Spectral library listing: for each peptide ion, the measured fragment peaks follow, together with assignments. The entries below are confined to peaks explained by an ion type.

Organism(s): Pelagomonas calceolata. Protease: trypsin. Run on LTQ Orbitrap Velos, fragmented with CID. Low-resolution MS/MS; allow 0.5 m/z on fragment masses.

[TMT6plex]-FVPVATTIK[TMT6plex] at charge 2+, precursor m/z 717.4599
<pre>
349.3 ... 151 a(1)
376.3 ... 219 y(1)
377.2 ... 665 b(1)
378.2 ... 111 b(1) isotope
448.4 ... 187 a(2)
458.3 ... 34 b(2)-H2O
476.3 ... 611 b(2)
477.3 ... 124 b(2) isotope
489.4 ... 87 y(2)
490.4 ... 36 y(2) isotope
590.5 ... 87 y(3)
591.4 ... 28 y(3) isotope
672.5 ... 95 b(4)
691.5 ... 119 y(4)
692.5 ... 54 y(4) isotope
743.5 ... 50 b(5)
744.7 ... 22 b(5) isotope
762.6 ... 146 y(5)
763.5 ... 31 y(5) isotope
861.7 ... 33 y(6)
862.7 ... 20 y(6) isotope
940.7 ... 65 y(7)-H2O
941.8 ... 20 y(7)-H2O isotope
945.6 ... 36 b(7)
946.6 ... 19 b(7) isotope
958.7 ... 1000 y(7)
959.7 ... 366 y(7) isotope
1057.7 ... 112 y(8)
1058.9 ... 74 y(8) isotope
</pre>
Probability: 99%

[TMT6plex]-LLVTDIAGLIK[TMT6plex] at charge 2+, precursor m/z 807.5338
<pre>
315.2 ... 144 a(1)
343.2 ... 396 b(1)
376.3 ... 617 y(1)
377.2 ... 115 y(1) isotope
428.4 ... 53 a(2)
456.3 ... 541 b(2)
457.3 ... 98 b(2) isotope
489.4 ... 356 y(2)
490.3 ... 67 y(2) isotope
527.6 ... 79 a(3)
555.4 ... 407 b(3)
556.6 ... 95 b(3) isotope
602.4 ... 84 y(3)
656.5 ... 126 b(4)
657.4 ... 55 b(4) isotope
659.5 ... 469 y(4)
660.5 ... 138 y(4) isotope
730.6 ... 505 y(5)
731.6 ... 177 y(5) isotope
753.6 ... 44 b(5)-H2O
771.6 ... 1000 b(5)
772.5 ... 358 b(5) isotope
843.7 ... 651 y(6)
844.6 ... 190 y(6) isotope
856.6 ... 44 a(6)
884.7 ... 336 b(6)
885.6 ... 118 b(6) isotope
955.7 ... 307 b(7)
956.8 ... 151 b(7) isotope
958.7 ... 203 y(7)
959.7 ... 113 y(7) isotope
1012.8 ... 194 b(8)
1059.8 ... 439 y(8)
1060.7 ... 238 y(8) isotope
1125.8 ... 200 b(9)
1126.8 ... 121 b(9) isotope
1158.8 ... 274 y(9)
1272.0 ... 234 y(10)
1273.0 ... 142 y(10) isotope
</pre>
Probability: 99%

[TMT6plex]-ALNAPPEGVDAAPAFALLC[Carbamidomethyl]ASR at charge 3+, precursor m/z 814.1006
<pre>
262.2 ... 58 y(2)
414.3 ... 84 b(2)
490.5 ... 340 b(8) 2+
493.2 ... 402 y(4)
500.2 ... 76 a(3)
528.4 ... 97 b(3)
539.8 ... 521 b(9) 2+
553.5 ... 660 y(10) 2+
589.0 ... 155 y(11) 2+
597.5 ... 406 b(10) 2+
599.3 ... 872 b(4)
600.4 ... 189 b(4) isotope
606.3 ... 290 y(5)
607.2 ... 64 y(5) isotope
623.9 ... 124 b(11)-H2O 2+
633.0 ... 843 b(11) 2+
668.3 ... 495 b(12) 2+
717.2 ... 99 b(13) 2+
719.4 ... 191 y(6)
720.5 ... 69 y(6) isotope
773.3 ... 60 y(7)-NH3
790.5 ... 112 y(7)
826.0 ... 121 b(15) 2+
861.8 ... 526 b(16) 2+
918.1 ... 381 b(17) 2+
922.5 ... 148 b(7)
923.7 ... 95 b(7) isotope
937.5 ... 123 y(8)
974.7 ... 365 b(18) 2+
979.4 ... 156 b(8)
1045.5 ... 127 b(19)-H2O 2+
1078.6 ... 112 b(9)
1105.6 ... 1000 y(10)
1106.6 ... 615 y(10) isotope
1133.7 ... 131 b(21) 2+
1176.6 ... 130 y(11)
1177.7 ... 70 y(11) isotope
1264.7 ... 75 b(11)
1335.8 ... 416 b(12)
1336.7 ... 239 b(12) isotope
</pre>
Probability: 99%

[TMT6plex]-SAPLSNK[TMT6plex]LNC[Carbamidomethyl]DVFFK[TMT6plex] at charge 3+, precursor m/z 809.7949
<pre>
317.2 ... 221 b(1)
376.3 ... 305 y(1)
388.2 ... 193 b(2)
485.2 ... 328 b(3)
523.4 ... 248 y(2)
578.8 ... 250 b(7) 2+
598.3 ... 217 b(4)
635.7 ... 256 b(8) 2+
670.5 ... 336 y(3)
671.5 ... 179 y(3) isotope
685.5 ... 181 b(5)
692.5 ... 258 b(9) 2+
769.5 ... 764 y(4)
770.5 ... 396 y(4) isotope
872.1 ... 216 y(10) 2+
884.6 ... 113 y(5)
915.7 ... 174 y(11) 2+
953.4 ... 347 b(13) 2+
1020.6 ... 1000 y(13) 2+
1044.6 ... 151 y(6)
1158.6 ... 140 y(7)
1271.6 ... 131 y(8)
1272.7 ... 109 y(8) isotope
</pre>
Probability: 99%

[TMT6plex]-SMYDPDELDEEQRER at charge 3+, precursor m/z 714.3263
<pre>
286.1 ... 24 y(2)-H2O
317.3 ... 27 b(1)
423.8 ... 276 y(6) 2+
448.2 ... 34 b(2)
481.3 ... 30 y(7) 2+
537.7 ... 195 y(8) 2+
570.2 ... 95 y(4)-H2O
583.3 ... 44 a(3)
588.4 ... 32 y(4)
593.4 ... 231 y(9)-H2O 2+ or b(3)-H2O
602.5 ... 1000 y(9) 2+
611.2 ... 95 b(3)
612.2 ... 34 b(3) isotope
726.3 ... 787 b(4)
727.3 ... 256 b(4) isotope
828.4 ... 29 y(6)-H2O
829.4 ... 69 y(6)-NH3
830.5 ... 22 y(6)-NH3 isotope
846.4 ... 72 y(6)
938.4 ... 167 b(6)
939.4 ... 62 b(6) isotope
961.5 ... 18 y(7)
983.7 ... 100 b(14) 2+
1067.4 ... 56 b(7)
1068.6 ... 37 b(7) isotope
1295.5 ... 44 b(9)
1296.6 ... 18 b(9) isotope
</pre>
Probability: 99%

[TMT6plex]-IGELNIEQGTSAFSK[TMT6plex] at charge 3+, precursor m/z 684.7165
<pre>
376.3 ... 410 y(1)
377.2 ... 78 y(1) isotope
463.3 ... 559 y(2)
464.3 ... 106 y(2) isotope
499.8 ... 87 b(7) 2+
563.9 ... 79 b(8) 2+
592.5 ... 435 y(9) 2+ or b(9) 2+
610.5 ... 671 y(3)
611.4 ... 188 y(3) isotope
624.4 ... 22 b(4)-H2O
633.9 ... 112 b(10)-H2O 2+
642.3 ... 66 b(4)
643.1 ... 451 b(10) 2+
713.2 ... 967 b(12)-H2O 2+
722.2 ... 208 b(12) 2+
756.4 ... 117 b(5)
757.5 ... 46 b(5) isotope
768.4 ... 108 y(5)
769.4 ... 40 y(5) isotope
795.6 ... 595 b(13) 2+
829.9 ... 106 b(14)-H2O 2+
839.2 ... 1000 b(14) 2+
869.5 ... 216 y(6) or b(6)
998.6 ... 169 b(7)
999.6 ... 65 b(7) isotope
1126.7 ... 82 b(8)
1127.7 ... 35 b(8) isotope
1284.8 ... 26 b(10)
</pre>
Probability: 99%